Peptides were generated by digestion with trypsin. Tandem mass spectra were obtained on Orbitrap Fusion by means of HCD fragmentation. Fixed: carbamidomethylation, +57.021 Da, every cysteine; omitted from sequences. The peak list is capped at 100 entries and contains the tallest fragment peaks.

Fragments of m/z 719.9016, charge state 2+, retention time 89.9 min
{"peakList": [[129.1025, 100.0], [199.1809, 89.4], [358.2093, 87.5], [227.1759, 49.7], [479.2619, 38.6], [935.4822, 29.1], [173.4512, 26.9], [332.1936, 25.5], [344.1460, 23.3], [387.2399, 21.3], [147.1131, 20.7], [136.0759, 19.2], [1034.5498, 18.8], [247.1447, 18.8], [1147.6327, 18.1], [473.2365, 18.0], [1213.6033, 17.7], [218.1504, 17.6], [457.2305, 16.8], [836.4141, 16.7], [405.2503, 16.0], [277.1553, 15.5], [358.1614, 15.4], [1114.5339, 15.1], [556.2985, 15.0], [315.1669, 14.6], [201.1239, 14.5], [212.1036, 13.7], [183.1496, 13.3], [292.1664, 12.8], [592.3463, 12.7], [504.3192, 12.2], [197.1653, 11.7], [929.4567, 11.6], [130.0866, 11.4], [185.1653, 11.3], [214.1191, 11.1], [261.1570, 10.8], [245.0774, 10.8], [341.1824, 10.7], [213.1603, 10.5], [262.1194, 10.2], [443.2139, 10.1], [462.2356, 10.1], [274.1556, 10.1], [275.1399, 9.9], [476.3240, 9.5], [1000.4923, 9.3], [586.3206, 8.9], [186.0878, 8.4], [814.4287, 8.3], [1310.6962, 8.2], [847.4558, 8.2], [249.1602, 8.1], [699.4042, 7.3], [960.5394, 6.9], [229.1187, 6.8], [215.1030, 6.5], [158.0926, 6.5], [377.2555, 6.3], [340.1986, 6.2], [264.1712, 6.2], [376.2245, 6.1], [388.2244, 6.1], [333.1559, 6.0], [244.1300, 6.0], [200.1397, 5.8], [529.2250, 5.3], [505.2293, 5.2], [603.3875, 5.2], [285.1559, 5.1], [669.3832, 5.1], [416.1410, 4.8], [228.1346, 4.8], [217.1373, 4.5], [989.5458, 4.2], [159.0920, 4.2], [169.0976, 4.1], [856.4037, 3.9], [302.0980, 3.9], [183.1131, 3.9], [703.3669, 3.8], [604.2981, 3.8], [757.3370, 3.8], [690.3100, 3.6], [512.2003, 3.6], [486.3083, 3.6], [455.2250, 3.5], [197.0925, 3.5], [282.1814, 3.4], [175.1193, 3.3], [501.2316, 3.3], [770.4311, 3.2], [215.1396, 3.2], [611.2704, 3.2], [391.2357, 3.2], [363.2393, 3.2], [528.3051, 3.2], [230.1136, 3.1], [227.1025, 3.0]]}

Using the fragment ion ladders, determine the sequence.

The 2+ precursor at m/z 719.9016 corresponds to a neutral mass of 1437.789 Da.

With water plus a proton (19.018) as the starting point, the y ladder from the C-terminus reads:
y1 147.1131: +128.0953 = K
y2 218.1504: +71.0373 = A
y3 332.1936: +114.0432 = N
y4 479.2619: +147.0683 = F
y5 592.3463: +113.0844 = L/I
y7 836.4141: +244.0678 = tentatively D + E, order unknown
y8 935.4822: +99.0681 = V
y9 1034.5498: +99.0676 = V
y10 1147.6327: +113.0829 = L/I
y11 1310.6962: +163.0635 = Y
Interval from the last y ion to the full peptide (MH+): 128.10 = K

b-ion ladder, read starting at the N-terminus, from a single proton (1.007):
b2 292.1664: +291.1591 = tentatively K + Y, order unknown
b3 405.2503: +113.0839 = L/I
b4 504.3192: +99.0689 = V
b5 603.3875: +99.0683 = V
b7 847.4558: +244.0683 = tentatively D + E, or M(+15.99) + P, order unknown
b8 960.5394: +113.0836 = L/I

From these steps alone: KYLVV<244.0683>LFNAK. Any L could be I.

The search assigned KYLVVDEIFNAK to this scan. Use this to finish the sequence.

Gap 244.0683 -> DE (244.070)
Whole peptide: calculated 1437.787 Da, measured 1437.789.

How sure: very high, 99%
Assignments:
- y1-H2O, 129.1025
- y4, 479.2619
- y8, 935.4822
- y3, 332.1936
- VDE internal, 344.1460
- b3-H2O, 387.2399
- y1, 147.1131
- Imm-Y, 136.0759
- y9, 1034.5498
- y10, 1147.6327
- y2, 218.1504
- VDEI internal, 457.2305
- y7, 836.4141
- b3, 405.2503
- DEI internal, 358.1614
- y3-NH3, 315.1669
- y2-NH3, 201.1239
- b2, 292.1664
- y5, 592.3463
- b4, 504.3192
- y1-NH3, 130.0866
- VVDE internal, 443.2139
- y4-NH3, 462.2356
- b2-H2O, 274.1556
- b2-NH3, 275.1399
- a4, 476.3240
- y11, 1310.6962
- b7, 847.4558
- b8, 960.5394
- a3, 377.2555
- a2, 264.1712
- YLV internal, 376.2245
- b3-NH3, 388.2244
- FNA internal, 333.1559
- y2-H2O, 200.1397
- DEIF internal, 505.2293
- b5, 603.3875
- b4-H2O, 486.3083
Apparently also in the isolation window: IIVNADDLLDPNK, charge 2, m/z 720.39; its peaks: b2 227.1759, y2 261.1570, y3 358.2093, y4 473.2365, y5 586.3206, y6 699.4042, y7 814.4287, y8 929.4567, y9 1000.4923, y10 1114.5339, y11 1213.6033